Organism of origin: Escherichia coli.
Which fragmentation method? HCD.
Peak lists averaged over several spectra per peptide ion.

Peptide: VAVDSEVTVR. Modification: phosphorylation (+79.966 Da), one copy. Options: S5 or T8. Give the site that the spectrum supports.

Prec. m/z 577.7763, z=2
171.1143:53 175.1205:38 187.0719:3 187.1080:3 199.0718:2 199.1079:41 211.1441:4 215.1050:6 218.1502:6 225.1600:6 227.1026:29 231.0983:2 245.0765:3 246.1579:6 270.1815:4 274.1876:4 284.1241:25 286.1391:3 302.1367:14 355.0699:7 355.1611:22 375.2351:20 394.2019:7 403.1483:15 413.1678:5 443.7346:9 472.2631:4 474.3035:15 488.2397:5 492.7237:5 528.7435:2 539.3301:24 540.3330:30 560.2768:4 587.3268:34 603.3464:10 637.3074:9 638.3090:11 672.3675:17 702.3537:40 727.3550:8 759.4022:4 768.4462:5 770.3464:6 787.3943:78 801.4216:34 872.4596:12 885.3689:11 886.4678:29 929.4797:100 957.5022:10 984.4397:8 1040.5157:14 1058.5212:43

It is on S5, making the peptide VAVDS[Phospho]EVTVR. Compatible with y3 at 375.2351, y4 at 474.3035 and y5 at 603.3464: S5. Not compatible: T8.

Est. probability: 0.99
Peak assignments:
y1 175.1205
y2 274.1876
y3 375.2351
y4 474.3035
y5 603.3464
y6 770.3464
y7 885.3689
y8 984.4397
y8(2+) 492.7237
b2 171.1143
b3 270.1815
y6-H3PO4 672.3675
y7-H3PO4 787.3943
y7-H3PO4(2+) 394.2019
y8-H3PO4 886.4678
y8-H3PO4(2+) 443.7346
y9-H3PO4 957.5022
internal-AVD 286.1391